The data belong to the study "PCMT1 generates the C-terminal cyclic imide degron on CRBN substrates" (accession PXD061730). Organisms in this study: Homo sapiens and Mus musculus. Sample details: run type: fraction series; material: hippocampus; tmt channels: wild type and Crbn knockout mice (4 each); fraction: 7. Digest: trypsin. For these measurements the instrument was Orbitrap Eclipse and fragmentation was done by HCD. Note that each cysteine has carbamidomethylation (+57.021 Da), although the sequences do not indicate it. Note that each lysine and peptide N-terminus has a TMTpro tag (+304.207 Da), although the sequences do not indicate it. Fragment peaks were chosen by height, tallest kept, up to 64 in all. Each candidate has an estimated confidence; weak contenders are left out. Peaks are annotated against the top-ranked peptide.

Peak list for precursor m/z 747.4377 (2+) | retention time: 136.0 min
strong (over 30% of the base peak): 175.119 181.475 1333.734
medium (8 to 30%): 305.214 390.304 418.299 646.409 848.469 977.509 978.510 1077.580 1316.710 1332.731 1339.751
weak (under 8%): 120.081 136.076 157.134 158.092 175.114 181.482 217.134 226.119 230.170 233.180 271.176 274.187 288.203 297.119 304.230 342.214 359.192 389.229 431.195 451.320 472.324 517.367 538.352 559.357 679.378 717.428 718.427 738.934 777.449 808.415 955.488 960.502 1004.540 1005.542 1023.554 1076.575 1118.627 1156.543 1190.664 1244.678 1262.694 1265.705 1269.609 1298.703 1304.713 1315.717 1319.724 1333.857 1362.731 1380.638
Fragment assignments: y1 at 175.119; y2 at 288.203; y4 at 472.324; y5 at 559.357; y7 at 717.428; y8 at 848.469; y9 at 977.509; y10 at 1076.575; b1 at 418.299; b2 at 517.367; b3 at 646.409; b4 at 777.449; y1-NH3 at 158.092; y2-NH3 at 271.176; y3-NH3 at 342.214; b7-H2O at 1004.540; a1 at 390.304; internal ASSL at 359.192; internal VEMA at 431.195; whole tag at 305.214; y9 13C at 978.510; b7-H2O 13C at 1005.542
Ranking: {"LVEMASSLAIR": 0.99}
Molecular formula: C59[13C]7H117N15[15N]2O19S | Share of listed intensity explained: 34% | Bonds covered: 8 of 10 | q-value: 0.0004 | Precursor neutral mass: 1492.861 Da